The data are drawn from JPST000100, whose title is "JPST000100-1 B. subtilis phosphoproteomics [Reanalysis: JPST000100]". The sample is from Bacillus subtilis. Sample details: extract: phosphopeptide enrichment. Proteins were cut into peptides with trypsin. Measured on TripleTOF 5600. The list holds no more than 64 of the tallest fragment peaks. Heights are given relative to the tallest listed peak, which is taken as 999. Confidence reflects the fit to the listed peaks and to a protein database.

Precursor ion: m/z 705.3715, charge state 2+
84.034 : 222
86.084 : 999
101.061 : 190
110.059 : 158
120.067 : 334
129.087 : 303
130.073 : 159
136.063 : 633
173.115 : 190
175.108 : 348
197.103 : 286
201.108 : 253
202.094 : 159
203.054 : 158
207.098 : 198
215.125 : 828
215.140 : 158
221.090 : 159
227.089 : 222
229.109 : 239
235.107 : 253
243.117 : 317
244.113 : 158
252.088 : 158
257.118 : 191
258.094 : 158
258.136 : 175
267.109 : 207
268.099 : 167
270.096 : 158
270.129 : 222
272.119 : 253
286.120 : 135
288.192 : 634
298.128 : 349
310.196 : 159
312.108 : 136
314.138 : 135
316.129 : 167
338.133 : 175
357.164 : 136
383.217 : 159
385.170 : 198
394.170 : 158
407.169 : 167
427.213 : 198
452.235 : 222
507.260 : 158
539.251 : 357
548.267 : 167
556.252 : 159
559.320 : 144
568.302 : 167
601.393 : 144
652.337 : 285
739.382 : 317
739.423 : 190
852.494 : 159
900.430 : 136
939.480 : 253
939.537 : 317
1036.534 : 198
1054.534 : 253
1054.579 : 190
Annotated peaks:
215.140 → a2+
539.251 → y4+
652.337 → y5+
739.382 → y6+
939.480 → y8+
1054.534 → y9+
Sequence: ELIDSLSLSYNR
Posterior probability: 90%
Modified residues: none
Theoretical neutral mass: 1408.7198 Da
Share of listed intensity explained: 11%
Taxon: Bacillus subtilis